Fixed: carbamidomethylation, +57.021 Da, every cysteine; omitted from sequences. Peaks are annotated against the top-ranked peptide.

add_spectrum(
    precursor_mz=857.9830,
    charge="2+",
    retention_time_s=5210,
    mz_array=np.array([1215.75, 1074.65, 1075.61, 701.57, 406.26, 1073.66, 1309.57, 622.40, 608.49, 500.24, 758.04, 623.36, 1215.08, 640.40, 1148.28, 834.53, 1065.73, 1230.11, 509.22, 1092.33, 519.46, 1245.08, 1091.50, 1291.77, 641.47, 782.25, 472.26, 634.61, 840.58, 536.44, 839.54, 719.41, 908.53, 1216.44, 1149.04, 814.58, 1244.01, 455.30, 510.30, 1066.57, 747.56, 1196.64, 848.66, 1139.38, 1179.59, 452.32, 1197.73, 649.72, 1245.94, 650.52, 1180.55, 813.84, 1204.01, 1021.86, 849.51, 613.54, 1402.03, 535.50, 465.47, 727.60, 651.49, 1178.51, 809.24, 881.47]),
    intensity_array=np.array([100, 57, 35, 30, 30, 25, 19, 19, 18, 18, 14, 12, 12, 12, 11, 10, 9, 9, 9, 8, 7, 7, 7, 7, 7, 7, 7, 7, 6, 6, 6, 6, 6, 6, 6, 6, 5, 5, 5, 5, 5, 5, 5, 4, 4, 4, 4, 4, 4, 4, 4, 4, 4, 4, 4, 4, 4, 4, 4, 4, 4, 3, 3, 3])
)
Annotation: y(4) (406.26) | a(4) (472.26) | b(4) (500.24) | y(5) (519.46) | y(12)^2 (608.49) | y(13)^2 (701.57) | y(7) (747.56) | y(14)^2 (758.04) | y(8) (834.53) | b(8) (881.47) | b(11)-H2O (1178.51) | b(11)-NH3 (1179.59) | b(11)-NH3 13C (1180.55) | b(11) (1196.64) | y(12) (1215.75) | b(12)-H2O (1291.77) | b(12) (1309.57)
Possible peptides: {"TVLWPNGLSLDIPAGR(+6.02)": "99%"}
PTMs: a heavy SILAC label on R16; Explained intensity: 42%; From protein: Prolow-density lipoprotein receptor-related protein 1 (Lrp1, Q91ZX7); Position in protein: 698-713; Precursor neutral mass: 1713.951 Da

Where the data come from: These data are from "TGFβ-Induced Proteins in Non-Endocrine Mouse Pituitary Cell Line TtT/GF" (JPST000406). The biological source of the sample is Mus musculus. TtT/GF cells SILAC-labelled (light Arg/Lys vs 13C6 Arg/Lys); vehicle (light) mixed with TGFβ or SB431542 (heavy) samples; proteins fractionated into about 24 fractions; LC-MS/MS on LTQ Orbitrap. The sample: strain: TtT/GF; material: cultured cells; silac mix: vehicle (light) and SB431542 TGFβ receptor I inhibitor (heavy); fraction: fraction 23. Protease for the digest: trypsin. The data come from LTQ Orbitrap. Fragment masses are of low resolution, good to about 0.5 m/z.